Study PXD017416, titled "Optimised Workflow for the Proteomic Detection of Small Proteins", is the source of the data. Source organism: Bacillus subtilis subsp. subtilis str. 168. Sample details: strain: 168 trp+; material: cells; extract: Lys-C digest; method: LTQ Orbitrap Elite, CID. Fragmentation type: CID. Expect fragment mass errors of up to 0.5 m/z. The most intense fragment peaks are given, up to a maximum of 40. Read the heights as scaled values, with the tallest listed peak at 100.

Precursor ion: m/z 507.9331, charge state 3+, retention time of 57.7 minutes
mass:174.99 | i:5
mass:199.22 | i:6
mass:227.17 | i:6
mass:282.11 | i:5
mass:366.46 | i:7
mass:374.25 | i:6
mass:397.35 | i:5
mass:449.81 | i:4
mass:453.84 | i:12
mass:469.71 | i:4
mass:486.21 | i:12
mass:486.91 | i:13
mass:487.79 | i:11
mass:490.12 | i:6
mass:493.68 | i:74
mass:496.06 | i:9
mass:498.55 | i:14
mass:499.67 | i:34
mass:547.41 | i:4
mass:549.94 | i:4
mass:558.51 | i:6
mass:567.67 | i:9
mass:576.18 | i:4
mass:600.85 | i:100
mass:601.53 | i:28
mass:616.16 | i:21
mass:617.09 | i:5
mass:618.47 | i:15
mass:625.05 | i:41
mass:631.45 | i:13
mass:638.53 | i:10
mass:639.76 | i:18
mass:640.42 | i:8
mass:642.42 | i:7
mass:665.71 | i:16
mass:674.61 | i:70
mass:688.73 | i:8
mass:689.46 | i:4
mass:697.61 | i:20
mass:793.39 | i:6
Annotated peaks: 793.39 [y6], 397.35 [y6++], 453.84 [y7++], 625.05 [y10++], 674.61 [y11++], 174.99 [b1], 558.51 [b9++], 639.76 [b10++], 688.73 [b11++], 227.17 [y2-NH3]
What it could be:
  (carb)-MVGRELTERYPK | probable, 90%
Theoretical neutral mass: 1520.7769 Da | Bonds covered: 7 of 11 | Species: Bacillus subtilis